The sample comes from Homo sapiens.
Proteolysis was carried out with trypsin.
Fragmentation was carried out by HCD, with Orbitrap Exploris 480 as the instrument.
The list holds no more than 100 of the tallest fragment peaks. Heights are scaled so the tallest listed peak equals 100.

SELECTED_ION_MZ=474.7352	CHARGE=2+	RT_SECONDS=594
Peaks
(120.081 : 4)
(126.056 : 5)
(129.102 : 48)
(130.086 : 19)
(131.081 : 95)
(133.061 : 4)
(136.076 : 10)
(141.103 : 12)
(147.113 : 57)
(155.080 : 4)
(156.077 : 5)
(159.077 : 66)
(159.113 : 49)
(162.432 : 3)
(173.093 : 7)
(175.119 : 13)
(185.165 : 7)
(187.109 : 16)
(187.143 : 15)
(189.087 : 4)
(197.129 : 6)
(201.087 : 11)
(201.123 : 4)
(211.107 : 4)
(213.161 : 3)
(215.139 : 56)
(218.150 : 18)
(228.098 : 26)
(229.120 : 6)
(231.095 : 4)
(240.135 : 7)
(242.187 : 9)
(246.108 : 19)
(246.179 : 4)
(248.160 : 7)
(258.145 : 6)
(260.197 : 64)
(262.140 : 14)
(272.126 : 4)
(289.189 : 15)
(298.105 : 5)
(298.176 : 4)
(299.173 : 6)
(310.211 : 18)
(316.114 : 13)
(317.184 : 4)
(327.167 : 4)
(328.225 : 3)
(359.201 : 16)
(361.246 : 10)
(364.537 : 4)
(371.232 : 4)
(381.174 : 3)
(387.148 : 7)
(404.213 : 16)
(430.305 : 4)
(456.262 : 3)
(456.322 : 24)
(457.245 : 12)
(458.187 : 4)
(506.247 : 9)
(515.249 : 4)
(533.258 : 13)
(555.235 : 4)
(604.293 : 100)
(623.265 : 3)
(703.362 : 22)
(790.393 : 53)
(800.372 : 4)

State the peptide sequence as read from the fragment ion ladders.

The neutral mass calculated from the precursor m/z 474.7352 and charge 2+ is 947.456 Da.

We read the y series from the C-terminus, starting from water plus a proton (19.018):
y1 147.113: +128.095 = K
y2 218.150: +71.037 = A
y3 289.189: +71.039 = A
y4 404.213: +115.024 = D
y5 533.258: +129.045 = E
y6 604.293: +71.035 = A
y7 703.362: +99.069 = V
y8 790.393: +87.031 = S
The last y ion falls 158.07 short of MH+, which corresponds to tentatively A + S, or G + T, order unknown

We read the b series from the N-terminus, starting from a proton (1.007):
b2 159.077: +158.070 = tentatively A + S, or G + T, order unknown
b3 246.108: +87.031 = S

Reading, N- to C-terminus: [158.070]SVAEDAAK (unresolved stretches are given as masses).

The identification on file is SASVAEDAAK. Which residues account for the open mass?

Gap 158.070 -> SA (158.069)
Peptide mass: 947.456 Da (calculated).

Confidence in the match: 0.99
Assignments: 147.113 y1, 218.150 y2, 289.189 y3, 404.213 y4, 533.258 y5, 604.293 y6, 703.362 y7, 790.393 y8, 159.077 b2, 246.108 b3, 129.102 y1-H2O, 130.086 y1-NH3, 201.123 y2-NH3, 515.249 y5-H2O, 228.098 b3-H2O, 327.167 b4-H2O, 131.081 a2, 159.113 int(SV-CO), 173.093 int(AE-CO), 187.109 int(SV), 201.087 int(AE), 240.135 int(ASV-H2O), 258.145 int(ASV), 298.105 int(AED-H2O), 316.114 int(AED), 387.148 int(AEDA)